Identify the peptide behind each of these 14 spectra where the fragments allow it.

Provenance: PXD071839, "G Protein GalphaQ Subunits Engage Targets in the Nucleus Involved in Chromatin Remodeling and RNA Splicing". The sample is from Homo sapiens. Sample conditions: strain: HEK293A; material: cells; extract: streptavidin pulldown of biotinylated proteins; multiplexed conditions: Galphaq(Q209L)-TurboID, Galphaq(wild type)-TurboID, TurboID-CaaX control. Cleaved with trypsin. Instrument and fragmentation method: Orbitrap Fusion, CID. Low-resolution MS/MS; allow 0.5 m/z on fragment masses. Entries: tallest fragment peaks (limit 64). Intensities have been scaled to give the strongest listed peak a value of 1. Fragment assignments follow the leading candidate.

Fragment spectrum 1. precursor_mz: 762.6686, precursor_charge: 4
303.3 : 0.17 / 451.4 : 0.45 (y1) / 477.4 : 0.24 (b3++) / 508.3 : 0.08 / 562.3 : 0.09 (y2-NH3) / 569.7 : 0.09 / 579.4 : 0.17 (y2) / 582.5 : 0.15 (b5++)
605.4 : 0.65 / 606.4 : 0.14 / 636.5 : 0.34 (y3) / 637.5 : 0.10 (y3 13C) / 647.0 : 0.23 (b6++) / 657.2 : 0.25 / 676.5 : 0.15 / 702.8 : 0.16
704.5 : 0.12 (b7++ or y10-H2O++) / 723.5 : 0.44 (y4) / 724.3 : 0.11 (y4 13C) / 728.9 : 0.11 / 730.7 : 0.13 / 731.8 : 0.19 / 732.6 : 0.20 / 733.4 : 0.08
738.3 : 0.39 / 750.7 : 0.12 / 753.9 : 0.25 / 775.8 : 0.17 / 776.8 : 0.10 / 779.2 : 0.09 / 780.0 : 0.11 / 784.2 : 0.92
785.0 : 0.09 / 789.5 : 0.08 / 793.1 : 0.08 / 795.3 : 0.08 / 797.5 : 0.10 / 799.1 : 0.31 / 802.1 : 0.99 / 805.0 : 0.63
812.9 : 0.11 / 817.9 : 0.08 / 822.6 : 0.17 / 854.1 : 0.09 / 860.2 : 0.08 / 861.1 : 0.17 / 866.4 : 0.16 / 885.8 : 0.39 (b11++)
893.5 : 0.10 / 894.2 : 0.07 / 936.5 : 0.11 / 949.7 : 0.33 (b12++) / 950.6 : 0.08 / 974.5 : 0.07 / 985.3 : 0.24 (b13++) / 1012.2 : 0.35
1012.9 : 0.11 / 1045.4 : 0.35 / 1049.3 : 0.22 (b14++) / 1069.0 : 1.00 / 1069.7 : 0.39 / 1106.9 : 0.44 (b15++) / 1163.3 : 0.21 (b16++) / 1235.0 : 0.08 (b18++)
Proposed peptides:
1) [TMTpro]-SEK[TMTpro]PLEN[Deamidated]GTGFQAQDISGQK[TMTpro] | 0.90

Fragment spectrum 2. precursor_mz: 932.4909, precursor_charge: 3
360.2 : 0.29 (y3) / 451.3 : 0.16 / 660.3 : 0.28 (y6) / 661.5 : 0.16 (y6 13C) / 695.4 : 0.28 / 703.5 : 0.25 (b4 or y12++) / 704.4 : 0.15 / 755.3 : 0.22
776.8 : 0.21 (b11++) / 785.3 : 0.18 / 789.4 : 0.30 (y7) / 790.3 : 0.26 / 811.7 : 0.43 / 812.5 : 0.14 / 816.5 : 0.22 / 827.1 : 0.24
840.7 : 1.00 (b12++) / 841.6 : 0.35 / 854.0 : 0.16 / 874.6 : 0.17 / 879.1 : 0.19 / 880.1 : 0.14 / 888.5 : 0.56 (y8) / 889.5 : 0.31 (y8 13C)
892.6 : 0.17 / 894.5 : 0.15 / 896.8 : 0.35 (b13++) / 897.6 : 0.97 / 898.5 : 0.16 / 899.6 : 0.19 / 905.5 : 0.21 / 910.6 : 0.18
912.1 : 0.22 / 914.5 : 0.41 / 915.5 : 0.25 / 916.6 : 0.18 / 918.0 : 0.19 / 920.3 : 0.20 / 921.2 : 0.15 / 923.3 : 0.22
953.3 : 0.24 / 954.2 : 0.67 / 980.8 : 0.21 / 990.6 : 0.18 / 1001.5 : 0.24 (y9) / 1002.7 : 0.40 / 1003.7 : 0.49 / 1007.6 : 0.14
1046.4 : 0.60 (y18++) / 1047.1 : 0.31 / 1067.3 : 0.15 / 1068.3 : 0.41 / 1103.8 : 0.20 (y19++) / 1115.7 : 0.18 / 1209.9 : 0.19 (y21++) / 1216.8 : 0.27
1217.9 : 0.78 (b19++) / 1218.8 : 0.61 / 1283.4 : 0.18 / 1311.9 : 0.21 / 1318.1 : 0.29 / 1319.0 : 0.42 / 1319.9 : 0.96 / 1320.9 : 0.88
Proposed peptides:
1) [TMTpro]-AVLDREEAAEYQLLVEANDQGR as its M+2 isotope | 0.45
2) [TMTpro]-AVLDREEAAEYQ[Deamidated]LLVEANDQGR as its M+1 isotope | 0.40

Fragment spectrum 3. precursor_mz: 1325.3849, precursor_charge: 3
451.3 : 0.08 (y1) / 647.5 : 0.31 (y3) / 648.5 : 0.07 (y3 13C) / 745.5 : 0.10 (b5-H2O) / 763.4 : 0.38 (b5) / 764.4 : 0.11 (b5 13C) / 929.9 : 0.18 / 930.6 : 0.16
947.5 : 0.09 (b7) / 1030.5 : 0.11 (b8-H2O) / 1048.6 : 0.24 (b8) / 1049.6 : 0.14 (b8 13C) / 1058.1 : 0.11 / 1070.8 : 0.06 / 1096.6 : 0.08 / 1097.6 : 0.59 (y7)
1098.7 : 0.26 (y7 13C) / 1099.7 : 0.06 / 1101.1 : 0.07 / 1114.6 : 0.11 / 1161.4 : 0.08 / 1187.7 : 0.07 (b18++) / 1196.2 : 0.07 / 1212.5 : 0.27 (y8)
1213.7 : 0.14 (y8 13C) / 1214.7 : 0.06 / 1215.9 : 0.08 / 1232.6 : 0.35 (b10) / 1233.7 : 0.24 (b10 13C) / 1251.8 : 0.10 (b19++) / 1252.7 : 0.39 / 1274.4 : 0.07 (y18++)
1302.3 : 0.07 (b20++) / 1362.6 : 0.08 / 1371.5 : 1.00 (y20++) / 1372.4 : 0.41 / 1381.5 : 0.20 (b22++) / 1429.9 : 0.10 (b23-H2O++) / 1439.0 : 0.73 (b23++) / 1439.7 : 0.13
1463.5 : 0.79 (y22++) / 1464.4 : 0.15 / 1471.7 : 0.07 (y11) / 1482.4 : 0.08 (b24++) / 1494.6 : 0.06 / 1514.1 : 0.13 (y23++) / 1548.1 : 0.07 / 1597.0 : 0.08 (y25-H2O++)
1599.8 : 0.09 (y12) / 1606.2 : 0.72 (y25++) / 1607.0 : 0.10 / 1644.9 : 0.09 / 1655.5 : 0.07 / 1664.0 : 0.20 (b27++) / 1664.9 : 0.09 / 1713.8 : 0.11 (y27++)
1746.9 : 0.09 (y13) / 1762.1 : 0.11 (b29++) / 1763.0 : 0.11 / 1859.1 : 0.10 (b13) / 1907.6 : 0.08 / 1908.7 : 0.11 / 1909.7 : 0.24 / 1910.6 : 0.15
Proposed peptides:
1) [TMTpro]-GSVSQPSTPSPPK[TMTpro]PTGIFQTSAN[Deamidated]SSFEPVK[TMTpro] as its M+1 isotope | 0.90

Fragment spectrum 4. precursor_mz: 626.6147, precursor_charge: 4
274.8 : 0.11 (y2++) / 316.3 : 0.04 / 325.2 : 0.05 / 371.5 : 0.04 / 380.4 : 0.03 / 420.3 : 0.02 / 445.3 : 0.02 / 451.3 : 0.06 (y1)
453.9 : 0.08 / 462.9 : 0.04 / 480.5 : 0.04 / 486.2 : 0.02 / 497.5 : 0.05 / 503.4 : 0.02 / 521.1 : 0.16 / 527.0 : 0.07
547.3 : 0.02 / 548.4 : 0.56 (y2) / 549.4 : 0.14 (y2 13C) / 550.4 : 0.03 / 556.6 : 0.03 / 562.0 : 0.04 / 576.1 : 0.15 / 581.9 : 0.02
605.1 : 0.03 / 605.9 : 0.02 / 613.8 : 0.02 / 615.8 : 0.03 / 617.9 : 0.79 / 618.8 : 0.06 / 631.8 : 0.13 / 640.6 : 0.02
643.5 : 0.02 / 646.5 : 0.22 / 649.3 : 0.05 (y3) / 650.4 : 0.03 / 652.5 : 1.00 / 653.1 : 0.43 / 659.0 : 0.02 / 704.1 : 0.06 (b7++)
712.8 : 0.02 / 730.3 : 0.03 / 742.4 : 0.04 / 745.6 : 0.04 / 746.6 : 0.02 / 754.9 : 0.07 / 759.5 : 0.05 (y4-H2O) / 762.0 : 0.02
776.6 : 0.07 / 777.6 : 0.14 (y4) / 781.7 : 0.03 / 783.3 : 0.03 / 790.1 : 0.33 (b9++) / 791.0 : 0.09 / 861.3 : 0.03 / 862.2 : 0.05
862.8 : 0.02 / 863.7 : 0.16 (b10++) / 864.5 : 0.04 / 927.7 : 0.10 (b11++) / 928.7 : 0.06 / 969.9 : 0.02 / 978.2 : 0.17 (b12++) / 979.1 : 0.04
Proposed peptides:
1) [TMTpro]-K[TMTpro]LNSPEETAFQTPK[TMTpro] as its M+1 isotope | 0.70
2) [TMTpro]-K[TMTpro]LN[Deamidated]SPEETAFQTPK[TMTpro] | 0.25

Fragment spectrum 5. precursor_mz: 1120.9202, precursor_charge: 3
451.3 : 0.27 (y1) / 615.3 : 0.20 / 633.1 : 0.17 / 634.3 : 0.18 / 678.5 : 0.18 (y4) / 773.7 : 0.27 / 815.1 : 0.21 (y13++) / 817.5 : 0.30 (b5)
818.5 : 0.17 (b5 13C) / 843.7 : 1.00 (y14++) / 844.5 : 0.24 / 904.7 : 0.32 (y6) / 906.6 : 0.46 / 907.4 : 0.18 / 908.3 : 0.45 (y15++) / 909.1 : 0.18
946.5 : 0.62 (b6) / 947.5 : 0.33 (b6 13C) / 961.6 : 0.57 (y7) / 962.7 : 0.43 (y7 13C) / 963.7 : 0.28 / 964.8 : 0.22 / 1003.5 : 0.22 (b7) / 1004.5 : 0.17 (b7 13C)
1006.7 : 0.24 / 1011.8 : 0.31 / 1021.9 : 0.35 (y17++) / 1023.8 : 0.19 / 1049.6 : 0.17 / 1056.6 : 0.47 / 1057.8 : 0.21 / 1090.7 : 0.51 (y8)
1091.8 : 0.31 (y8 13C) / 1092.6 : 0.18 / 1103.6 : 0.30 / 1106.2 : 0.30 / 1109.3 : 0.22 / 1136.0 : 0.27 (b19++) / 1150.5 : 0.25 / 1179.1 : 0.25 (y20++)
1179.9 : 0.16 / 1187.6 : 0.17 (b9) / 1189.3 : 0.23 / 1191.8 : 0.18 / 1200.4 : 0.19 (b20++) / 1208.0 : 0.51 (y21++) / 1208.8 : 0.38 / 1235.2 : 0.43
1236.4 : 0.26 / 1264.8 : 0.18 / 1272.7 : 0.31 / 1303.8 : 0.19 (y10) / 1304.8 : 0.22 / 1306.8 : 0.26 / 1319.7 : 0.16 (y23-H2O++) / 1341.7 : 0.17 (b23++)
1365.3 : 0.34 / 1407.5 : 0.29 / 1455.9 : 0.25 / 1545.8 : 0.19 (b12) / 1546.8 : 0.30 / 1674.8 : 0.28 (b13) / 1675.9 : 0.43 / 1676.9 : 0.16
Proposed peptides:
1) [TMTpro]-GDINIEGPSMNIEGPDLNVEGPEGGLK[TMTpro] as its M+1 isotope | 0.30
2) [TMTpro]-GDINIEGPSMN[Deamidated]IEGPDLNVEGPEGGLK[TMTpro] | 0.25
3) [TMTpro]-GDINIEGPSMNIEGPDLN[Deamidated]VEGPEGGLK[TMTpro] | 0.20
4) [TMTpro]-GDIN[Deamidated]IEGPSMNIEGPDLNVEGPEGGLK[TMTpro] | 0.05

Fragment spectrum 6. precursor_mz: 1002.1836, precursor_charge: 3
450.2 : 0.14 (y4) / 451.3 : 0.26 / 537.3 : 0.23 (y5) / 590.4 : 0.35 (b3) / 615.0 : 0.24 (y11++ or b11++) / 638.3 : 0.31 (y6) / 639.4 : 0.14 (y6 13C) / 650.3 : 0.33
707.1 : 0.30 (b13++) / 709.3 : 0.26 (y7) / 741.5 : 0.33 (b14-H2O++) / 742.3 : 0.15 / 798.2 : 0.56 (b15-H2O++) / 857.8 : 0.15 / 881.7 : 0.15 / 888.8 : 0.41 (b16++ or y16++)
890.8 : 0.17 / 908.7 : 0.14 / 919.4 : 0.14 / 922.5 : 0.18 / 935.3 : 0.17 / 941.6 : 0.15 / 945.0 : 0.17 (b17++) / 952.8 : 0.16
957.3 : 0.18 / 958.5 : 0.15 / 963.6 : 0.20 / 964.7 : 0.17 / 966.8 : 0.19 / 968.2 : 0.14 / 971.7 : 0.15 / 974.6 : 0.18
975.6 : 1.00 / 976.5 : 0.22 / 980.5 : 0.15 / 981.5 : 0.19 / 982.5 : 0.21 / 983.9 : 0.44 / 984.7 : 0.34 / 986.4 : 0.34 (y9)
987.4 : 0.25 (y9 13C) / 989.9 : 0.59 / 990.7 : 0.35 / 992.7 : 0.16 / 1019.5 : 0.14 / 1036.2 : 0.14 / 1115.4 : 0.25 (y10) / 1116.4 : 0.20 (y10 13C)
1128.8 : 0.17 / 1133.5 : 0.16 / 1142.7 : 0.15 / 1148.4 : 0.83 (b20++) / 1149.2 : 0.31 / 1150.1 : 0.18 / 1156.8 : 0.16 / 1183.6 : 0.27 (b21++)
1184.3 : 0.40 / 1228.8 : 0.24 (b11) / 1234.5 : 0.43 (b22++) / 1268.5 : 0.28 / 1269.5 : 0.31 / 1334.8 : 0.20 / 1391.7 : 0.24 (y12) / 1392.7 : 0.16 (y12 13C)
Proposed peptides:
1) [TMTpro]-SVVPGGGAVEAALSIYLENYATSMGSR as its M+1 isotope | 0.70
2) [TMTpro]-SVVPGGGAVEAALSIYLEN[Deamidated]YATSMGSR | 0.15

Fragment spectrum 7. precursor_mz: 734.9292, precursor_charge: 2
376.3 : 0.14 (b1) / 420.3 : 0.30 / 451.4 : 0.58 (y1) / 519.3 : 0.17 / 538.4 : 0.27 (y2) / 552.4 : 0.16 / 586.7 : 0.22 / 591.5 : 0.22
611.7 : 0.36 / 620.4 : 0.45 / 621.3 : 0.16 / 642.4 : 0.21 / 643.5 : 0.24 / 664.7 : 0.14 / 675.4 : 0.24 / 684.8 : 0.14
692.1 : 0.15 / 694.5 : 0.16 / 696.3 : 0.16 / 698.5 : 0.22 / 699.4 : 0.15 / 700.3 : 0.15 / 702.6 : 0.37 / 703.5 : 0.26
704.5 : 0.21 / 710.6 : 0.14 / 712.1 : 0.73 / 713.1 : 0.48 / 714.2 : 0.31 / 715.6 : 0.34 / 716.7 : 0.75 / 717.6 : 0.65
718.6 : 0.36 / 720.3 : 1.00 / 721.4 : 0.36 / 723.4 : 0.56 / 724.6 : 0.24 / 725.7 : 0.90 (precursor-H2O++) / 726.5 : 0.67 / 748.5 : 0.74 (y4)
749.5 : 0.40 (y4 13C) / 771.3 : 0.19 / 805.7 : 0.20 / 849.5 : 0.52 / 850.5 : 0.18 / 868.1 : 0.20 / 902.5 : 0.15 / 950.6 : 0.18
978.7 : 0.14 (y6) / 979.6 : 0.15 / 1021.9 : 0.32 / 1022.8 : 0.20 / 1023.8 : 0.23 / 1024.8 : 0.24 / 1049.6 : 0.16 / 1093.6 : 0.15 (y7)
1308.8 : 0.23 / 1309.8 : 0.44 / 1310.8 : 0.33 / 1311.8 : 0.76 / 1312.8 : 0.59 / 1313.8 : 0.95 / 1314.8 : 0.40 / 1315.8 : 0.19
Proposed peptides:
1) [TMTpro]-AN[Deamidated]TEPISK[TMTpro] | 0.80
2) [TMTpro]-ANTEPISK[TMTpro] as its M+1 isotope | 0.10
3) [TMTpro]-DVTPEATK[TMTpro] | 0.05

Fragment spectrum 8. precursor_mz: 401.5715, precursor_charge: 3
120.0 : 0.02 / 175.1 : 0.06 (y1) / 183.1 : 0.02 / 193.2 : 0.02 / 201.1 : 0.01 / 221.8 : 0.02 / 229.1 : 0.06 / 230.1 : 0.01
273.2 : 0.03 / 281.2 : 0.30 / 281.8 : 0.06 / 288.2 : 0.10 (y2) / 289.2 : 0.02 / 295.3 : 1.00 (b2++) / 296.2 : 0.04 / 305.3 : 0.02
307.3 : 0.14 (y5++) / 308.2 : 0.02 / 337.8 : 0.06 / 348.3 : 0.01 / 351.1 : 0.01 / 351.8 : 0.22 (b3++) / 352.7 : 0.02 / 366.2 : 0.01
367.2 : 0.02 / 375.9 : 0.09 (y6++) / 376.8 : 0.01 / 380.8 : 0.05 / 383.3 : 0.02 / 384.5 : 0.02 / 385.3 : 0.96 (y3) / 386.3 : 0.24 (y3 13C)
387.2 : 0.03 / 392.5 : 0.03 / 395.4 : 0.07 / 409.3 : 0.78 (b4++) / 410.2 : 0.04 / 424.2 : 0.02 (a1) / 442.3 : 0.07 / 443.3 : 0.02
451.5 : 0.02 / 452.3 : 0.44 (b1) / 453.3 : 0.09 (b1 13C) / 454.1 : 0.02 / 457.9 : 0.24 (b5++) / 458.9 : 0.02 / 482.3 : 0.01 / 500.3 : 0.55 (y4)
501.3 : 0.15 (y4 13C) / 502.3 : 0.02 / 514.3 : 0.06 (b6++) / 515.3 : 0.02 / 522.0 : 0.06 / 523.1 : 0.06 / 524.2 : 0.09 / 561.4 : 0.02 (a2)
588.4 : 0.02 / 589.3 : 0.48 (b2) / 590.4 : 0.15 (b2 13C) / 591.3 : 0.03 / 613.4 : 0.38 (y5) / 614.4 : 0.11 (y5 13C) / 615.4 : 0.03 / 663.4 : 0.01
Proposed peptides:
1) [TMTpro]-FHIDPLR as its M+1 isotope | 0.99

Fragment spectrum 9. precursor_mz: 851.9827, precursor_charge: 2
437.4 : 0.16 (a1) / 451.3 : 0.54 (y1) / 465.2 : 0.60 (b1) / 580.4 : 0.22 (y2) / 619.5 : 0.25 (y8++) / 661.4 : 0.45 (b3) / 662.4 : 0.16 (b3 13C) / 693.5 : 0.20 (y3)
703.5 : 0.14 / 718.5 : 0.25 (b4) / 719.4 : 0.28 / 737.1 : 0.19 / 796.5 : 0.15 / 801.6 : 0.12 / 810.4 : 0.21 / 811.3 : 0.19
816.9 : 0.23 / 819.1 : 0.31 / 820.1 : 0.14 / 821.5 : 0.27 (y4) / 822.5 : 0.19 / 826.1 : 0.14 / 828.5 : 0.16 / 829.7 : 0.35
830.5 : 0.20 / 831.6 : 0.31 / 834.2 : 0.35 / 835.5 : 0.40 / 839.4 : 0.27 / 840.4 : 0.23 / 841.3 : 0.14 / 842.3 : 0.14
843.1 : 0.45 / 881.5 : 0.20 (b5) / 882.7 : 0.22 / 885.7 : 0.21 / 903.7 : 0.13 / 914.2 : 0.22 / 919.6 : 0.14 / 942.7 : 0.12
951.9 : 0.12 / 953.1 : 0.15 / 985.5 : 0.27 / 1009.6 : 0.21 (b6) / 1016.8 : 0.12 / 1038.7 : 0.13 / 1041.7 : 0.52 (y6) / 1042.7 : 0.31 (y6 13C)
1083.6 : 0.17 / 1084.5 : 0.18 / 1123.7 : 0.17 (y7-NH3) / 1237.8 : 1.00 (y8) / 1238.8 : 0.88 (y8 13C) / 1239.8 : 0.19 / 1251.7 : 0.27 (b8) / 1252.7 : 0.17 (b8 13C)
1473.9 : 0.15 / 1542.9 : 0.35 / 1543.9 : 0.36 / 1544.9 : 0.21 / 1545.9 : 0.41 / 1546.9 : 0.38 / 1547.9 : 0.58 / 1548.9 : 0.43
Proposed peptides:
1) [TMTpro]-C[Carbamidomethyl]PVGYQLEK[TMTpro] as its M+1 isotope | 0.98

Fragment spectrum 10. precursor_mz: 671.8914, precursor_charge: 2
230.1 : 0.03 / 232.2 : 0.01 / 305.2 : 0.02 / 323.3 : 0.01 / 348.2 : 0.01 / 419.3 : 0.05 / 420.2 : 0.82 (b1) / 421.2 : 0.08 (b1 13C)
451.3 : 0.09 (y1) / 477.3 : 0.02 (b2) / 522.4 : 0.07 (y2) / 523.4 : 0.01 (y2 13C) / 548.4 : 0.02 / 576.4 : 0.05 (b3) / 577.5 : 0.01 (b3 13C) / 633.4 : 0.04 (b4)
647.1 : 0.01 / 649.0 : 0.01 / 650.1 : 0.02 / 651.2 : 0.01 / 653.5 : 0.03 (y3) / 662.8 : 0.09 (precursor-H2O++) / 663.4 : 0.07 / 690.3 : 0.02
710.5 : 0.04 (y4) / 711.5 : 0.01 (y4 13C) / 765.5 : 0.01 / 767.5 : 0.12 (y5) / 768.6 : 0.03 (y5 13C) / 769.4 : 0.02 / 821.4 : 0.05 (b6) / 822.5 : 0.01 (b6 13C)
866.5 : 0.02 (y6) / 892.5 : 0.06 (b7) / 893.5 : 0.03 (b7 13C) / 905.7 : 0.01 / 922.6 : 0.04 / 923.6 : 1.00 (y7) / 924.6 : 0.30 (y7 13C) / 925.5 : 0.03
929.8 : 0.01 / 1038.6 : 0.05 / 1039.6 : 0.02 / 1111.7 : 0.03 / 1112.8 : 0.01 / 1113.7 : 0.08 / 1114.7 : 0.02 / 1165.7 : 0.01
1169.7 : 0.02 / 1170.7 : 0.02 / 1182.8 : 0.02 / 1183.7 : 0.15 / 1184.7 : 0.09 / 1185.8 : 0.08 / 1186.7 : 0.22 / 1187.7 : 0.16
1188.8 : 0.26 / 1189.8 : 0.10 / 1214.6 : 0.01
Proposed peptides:
1) [TMTpro]-N[Deamidated]GVGGMAK[TMTpro] | 0.95

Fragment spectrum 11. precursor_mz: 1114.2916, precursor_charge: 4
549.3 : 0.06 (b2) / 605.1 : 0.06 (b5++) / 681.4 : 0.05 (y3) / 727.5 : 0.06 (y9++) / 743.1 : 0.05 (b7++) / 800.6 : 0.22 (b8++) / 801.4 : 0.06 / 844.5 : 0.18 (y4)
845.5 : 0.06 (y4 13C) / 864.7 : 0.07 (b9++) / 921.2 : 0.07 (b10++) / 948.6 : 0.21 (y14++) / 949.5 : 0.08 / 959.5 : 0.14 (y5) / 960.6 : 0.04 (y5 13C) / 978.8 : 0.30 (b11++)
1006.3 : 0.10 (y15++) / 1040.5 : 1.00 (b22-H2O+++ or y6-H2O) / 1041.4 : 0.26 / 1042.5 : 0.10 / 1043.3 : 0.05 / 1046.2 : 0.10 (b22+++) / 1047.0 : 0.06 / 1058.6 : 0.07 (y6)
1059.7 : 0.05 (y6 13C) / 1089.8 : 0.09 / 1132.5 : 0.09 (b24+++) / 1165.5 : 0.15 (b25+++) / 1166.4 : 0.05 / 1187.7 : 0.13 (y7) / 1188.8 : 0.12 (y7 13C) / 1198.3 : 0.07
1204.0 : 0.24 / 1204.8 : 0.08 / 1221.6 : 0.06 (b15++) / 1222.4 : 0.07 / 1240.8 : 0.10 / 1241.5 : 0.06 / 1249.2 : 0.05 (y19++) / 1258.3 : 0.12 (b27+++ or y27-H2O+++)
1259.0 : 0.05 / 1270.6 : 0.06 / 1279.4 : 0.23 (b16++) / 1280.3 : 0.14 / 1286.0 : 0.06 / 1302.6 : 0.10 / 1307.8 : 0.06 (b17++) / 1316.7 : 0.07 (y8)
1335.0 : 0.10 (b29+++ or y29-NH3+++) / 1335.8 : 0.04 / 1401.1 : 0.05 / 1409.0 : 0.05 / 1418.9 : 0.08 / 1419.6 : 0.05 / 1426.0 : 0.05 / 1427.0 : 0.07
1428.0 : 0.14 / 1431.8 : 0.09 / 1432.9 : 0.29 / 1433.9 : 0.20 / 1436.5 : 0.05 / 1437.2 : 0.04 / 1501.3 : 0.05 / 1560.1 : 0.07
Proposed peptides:
1) [TMTpro]-EDNLK[TMTpro]EFDQLDQENDDGWAGAHEEVDYTEK[TMTpro] as its M+2 isotope | 0.85
2) [TMTpro]-EDNLK[TMTpro]EFDQLDQEN[Deamidated]DDGWAGAHEEVDYTEK[TMTpro] as its M+1 isotope | 0.05

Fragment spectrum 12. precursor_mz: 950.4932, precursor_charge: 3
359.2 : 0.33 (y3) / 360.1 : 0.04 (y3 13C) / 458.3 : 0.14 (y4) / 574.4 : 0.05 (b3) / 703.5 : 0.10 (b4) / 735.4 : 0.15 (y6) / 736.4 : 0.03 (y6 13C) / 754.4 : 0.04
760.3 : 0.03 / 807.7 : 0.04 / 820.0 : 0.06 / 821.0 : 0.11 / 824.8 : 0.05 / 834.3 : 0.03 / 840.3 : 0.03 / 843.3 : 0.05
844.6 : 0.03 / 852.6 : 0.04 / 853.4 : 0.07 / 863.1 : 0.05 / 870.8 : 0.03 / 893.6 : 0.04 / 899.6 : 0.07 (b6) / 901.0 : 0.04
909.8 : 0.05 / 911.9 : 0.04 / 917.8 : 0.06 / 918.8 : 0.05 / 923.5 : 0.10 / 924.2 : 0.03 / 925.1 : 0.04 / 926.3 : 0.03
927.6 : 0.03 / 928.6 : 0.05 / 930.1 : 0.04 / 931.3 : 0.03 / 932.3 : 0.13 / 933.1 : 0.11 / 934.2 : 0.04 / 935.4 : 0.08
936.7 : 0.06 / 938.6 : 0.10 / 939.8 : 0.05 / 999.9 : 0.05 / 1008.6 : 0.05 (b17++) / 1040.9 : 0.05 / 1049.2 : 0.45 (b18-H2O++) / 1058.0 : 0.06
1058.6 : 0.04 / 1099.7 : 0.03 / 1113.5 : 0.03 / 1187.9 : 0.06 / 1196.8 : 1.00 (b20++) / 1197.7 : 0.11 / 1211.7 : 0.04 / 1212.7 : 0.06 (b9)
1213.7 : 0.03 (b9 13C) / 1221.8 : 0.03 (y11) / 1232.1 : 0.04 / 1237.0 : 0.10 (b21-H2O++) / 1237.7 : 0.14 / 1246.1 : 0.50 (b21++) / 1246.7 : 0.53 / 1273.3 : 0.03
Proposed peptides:
1) [TMTpro]-GLVEPVDVVDN[Deamidated]ADGTQTVNYVPSR | 0.75
2) [TMTpro]-GLVEPVDVVDNADGTQ[Deamidated]TVNYVPSR | 0.15

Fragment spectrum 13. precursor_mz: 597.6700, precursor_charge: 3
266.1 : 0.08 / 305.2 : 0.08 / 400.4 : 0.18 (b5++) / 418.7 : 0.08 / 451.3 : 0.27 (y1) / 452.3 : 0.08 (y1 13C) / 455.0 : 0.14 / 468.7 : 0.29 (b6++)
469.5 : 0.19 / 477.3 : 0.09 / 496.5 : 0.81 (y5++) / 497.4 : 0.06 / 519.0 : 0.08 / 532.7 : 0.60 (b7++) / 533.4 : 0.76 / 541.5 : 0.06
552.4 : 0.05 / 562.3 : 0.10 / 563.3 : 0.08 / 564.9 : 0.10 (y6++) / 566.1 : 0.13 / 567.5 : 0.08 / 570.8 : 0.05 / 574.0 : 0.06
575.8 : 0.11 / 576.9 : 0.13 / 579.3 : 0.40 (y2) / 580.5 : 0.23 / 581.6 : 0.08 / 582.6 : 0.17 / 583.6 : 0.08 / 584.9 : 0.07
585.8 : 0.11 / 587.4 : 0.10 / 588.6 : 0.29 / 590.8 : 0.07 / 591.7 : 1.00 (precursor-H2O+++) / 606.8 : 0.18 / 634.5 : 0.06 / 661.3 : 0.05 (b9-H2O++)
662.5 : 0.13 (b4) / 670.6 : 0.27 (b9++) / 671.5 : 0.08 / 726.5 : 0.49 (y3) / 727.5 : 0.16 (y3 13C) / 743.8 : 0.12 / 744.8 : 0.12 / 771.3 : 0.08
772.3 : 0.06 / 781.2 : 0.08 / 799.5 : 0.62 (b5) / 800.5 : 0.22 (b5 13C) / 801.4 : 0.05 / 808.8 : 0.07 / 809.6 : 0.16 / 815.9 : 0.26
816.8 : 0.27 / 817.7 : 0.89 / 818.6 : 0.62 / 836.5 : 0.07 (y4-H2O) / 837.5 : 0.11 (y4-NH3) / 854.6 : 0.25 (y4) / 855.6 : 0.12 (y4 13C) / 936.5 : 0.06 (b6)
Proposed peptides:
1) [TMTpro]-SGNVHHQFQK[TMTpro] as its M+1 isotope | 0.99

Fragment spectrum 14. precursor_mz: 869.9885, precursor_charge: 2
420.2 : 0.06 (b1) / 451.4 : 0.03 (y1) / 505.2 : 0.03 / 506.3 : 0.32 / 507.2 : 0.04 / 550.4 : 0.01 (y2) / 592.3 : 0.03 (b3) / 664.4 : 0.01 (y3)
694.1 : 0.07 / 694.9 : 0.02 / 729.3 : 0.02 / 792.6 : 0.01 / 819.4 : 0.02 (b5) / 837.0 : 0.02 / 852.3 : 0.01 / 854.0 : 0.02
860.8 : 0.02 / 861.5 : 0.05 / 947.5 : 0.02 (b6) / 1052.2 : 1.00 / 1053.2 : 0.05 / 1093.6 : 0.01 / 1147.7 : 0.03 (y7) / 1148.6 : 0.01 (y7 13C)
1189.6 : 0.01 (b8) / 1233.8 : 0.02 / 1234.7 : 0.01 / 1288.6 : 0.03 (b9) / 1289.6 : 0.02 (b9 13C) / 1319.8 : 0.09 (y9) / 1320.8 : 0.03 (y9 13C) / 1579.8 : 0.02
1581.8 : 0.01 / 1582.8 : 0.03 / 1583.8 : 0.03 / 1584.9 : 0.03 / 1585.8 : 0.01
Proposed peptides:
1) [TMTpro]-N[Deamidated]GDNIQQNVK[TMTpro] | 0.90